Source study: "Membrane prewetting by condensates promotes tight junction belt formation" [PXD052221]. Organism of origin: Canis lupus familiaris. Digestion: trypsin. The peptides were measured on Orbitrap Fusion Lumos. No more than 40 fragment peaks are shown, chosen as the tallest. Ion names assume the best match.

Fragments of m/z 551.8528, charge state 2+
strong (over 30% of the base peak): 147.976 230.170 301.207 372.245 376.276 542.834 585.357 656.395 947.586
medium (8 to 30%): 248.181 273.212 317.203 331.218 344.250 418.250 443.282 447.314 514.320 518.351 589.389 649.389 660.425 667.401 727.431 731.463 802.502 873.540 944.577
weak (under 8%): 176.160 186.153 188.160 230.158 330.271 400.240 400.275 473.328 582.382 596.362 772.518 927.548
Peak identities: {"230.170": "intact tag", "273.212": "a(1)", "301.207": "b(1)", "344.250": "a(2)", "372.245": "b(2)", "376.276": "y(1)", "443.282": "b(3)", "447.314": "y(2)", "514.320": "b(4)", "518.351": "y(3)", "585.357": "b(5)", "589.389": "y(4)", "656.395": "b(6)", "660.425": "y(5)", "727.431": "b(7)", "731.463": "y(6)", "802.502": "y(7)"}
Top hit: [+229.1629]-AAAAAAAK[+229.1629]
Posterior probability: 0.99
PTMs: a TMT 6/10/11-plex tag on the N-terminus and a TMT 6/10/11-plex tag on K8
Monoisotopic mass: 1101.6912 Da
Precursor error: -0.1 ppm
Backbone bonds with an ion: 7 of 7
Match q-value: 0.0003
Neutral mass: 1101.691 Da